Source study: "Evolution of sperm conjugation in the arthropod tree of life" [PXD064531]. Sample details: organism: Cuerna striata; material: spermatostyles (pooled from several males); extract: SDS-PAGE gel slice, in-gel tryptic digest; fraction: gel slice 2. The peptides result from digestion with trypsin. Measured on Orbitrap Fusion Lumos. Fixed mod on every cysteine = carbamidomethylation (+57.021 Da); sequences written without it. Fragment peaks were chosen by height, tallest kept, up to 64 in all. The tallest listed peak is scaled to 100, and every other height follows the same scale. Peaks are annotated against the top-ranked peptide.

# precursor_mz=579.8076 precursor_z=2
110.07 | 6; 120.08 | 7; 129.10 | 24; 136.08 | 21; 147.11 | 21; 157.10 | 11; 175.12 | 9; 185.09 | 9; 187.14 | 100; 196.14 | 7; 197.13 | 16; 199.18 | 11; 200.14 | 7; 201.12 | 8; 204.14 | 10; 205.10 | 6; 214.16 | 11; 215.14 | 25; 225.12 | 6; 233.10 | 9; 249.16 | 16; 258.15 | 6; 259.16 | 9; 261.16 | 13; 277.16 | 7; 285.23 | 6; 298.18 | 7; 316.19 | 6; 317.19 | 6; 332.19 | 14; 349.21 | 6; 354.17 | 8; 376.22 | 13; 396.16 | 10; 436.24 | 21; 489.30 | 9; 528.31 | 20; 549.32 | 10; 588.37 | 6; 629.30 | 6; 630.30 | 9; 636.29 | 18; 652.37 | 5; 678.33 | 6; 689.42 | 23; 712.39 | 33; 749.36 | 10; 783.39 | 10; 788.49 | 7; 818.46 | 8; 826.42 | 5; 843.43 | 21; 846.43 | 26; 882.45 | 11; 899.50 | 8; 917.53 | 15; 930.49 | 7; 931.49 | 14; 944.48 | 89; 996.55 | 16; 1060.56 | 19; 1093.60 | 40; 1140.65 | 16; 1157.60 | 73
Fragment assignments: [(129.10, "y1-H2O"), (136.08, "imm. Y"), (147.11, "y1"), (187.14, "a2"), (197.13, "b2-H2O"), (215.14, "b2"), (298.18, "b3-H2O"), (316.19, "b3"), (349.21, "y3"), (396.16, "internal TMY"), (436.24, "y4"), (549.32, "y5"), (712.39, "y6"), (843.43, "y7"), (944.48, "y8")]
Interpretation: TITMYLSTTK, very high
Modified residues: none | Intensity explained: 40% | Bonds covered: 7 of 9 | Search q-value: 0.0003 | Protein match: Armadillo repeat-containing protein 6 (g.28101, A0A1B6GV47) | Position in protein: 149-158 | Observed mass: 1157.601 Da | Order not fixed by the main ion series: T1-I2
Likely also present: QLEVTVLTQK, charge 2, m/z 579.84; its peaks: y3 376.22, y4 489.30, y5 588.37, y6 689.42, y7 788.49, y8 917.53